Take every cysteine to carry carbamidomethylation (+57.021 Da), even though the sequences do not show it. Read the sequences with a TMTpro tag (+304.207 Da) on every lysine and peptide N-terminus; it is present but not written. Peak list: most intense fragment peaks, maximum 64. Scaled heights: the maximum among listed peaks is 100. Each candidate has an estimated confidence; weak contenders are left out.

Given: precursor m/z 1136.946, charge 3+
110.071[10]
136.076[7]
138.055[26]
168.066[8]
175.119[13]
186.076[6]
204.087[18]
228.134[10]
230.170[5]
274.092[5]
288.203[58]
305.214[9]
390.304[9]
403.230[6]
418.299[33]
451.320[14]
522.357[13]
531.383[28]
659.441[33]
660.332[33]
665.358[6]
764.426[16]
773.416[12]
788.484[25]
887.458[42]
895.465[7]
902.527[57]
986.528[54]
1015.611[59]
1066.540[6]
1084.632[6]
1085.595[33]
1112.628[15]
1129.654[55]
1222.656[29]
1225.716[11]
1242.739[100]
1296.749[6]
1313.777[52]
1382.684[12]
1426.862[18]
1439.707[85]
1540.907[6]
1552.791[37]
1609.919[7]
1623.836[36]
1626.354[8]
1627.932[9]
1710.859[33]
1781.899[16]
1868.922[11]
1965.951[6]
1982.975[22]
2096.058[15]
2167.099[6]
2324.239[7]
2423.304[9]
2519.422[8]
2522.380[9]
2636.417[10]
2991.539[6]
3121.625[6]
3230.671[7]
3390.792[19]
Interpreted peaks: 110.071 is Imm-H; 175.119 is y1; 228.134 is internal NL; 288.203 is y2; 305.214 is intact tag; 390.304 is a1; 403.230 is y3; 418.299 is b1; 531.383 is b2; 659.441 is b3; 660.332 is y6; 773.416 is y7; 788.484 is b4; 887.458 is y8; 902.527 is b5; 986.528 is y9; 1015.611 is b6; 1085.595 is y10; 1112.628 is b7-NH3; 1129.654 is b7; 1222.656 is y11; 1225.716 is b8-NH3; 1242.739 is b8; 1296.749 is b9-NH3; 1313.777 is b9; 1382.684 is y12; 1426.862 is b10; 1439.707 is y13; 1540.907 is b11; 1552.791 is y14; 1609.919 is b12-H2O; 1623.836 is y15; 1627.932 is b12; 1710.859 is y16; 1781.899 is y17; 1868.922 is y18; 1965.951 is y19-NH3; 1982.975 is y19; 2096.058 is y20; 2167.099 is y21; 2324.239 is b19; 2423.304 is b20; 2522.380 is b21; 2636.417 is b22; 2991.539 is y28; 3121.625 is b27
Rank 1: IIQENLNLALNSASAIGCHVVNIGAEDLR
Certainty: almost certain, 99%
Lower-ranked matches: nothing close
Theoretical neutral mass: 3407.8156 Da | Explained intensity: 86% | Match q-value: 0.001 | Source protein: Plastin-3 (Pls3, Q63598) | Species: Rattus norvegicus | Neutral mass: 3407.816 Da | Order not shown by the fragments: G24-E26

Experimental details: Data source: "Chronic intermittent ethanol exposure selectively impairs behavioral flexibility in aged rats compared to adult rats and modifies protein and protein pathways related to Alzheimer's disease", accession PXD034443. Taxon: Rattus norvegicus. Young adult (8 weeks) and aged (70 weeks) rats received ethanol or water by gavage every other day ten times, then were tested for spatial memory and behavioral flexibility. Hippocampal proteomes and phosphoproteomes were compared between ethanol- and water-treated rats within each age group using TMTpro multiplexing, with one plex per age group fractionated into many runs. Sample details: material: hippocampus; time: young adult (8 weeks old at start); tmt mix: ethanol gavage and water gavage rats; fraction: 14. The protein sample was treated with trypsin for digestion. What were the spectra measured on? Q Exactive HF.